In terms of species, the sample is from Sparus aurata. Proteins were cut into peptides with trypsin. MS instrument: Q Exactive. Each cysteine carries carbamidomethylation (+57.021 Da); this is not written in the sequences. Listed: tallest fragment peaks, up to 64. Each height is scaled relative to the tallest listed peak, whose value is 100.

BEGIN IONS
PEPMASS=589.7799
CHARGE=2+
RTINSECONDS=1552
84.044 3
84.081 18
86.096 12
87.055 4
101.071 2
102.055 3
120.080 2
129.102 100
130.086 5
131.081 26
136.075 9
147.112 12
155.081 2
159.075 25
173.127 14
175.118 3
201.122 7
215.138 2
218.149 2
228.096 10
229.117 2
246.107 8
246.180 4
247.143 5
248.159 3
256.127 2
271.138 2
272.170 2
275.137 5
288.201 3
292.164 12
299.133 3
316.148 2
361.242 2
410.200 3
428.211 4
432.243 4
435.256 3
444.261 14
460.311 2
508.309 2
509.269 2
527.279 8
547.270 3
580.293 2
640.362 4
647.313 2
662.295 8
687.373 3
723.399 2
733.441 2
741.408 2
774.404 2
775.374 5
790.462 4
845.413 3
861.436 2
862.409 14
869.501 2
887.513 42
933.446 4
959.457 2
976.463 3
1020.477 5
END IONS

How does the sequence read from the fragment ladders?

With m/z 589.7799 and charge 2+, the precursor has a neutral mass of 1177.545 Da.

y series read C-terminus first; origin at water plus a proton (19.018):
y1 147.112: +128.094 = K
y2 246.180: +99.068 = V
y(n) 432.243: +186.063 = a gap that could be W, or A + D, or E + G
y(n) 547.270: +115.027 = D
y(n) 662.295: +115.025 = D
y(n) 775.374: +113.079 = L/I
y(n) 862.409: +87.035 = S
y(n) 933.446: +71.037 = A
y(n) 1020.477: +87.031 = S
From the last y ion to the whole peptide (MH+): 158.08 = a gap that could be A + S, or G + T

b ladder (N-terminus first), start = proton (1.007):
b2 159.075: +158.068 = a gap that could be A + S, or G + T
b3 246.107: +87.032 = S

That gives <158.068>SASLDD<186.063>VK; these steps do not settle the rest. Read L as L or I.

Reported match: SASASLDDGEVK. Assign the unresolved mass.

The gap of 158.068 is SA, calculated 158.069.
The gap of 186.063 is GE, calculated 186.064.
Peptide mass: 1177.546 Da (calculated).

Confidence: 99%
Annotated peaks: y1 = 147.11 | y2 = 246.18 | y4 = 432.24 | y5 = 547.27 | y6 = 662.30 | y7 = 775.37 | y8 = 862.41 | y9 = 933.45 | y10 = 1020.48 | b2 = 159.08 | b3 = 246.11 | y1-H2O = 129.10 | y1-NH3 = 130.09 | b3-H2O = 228.10 | b4-H2O = 299.13 | a2 = 131.08 | internal-SLD = 316.15 | E-H2O immonium = 84.04 | K-NH3 immonium = 84.08 | L/I immonium = 86.10 | E immonium = 102.06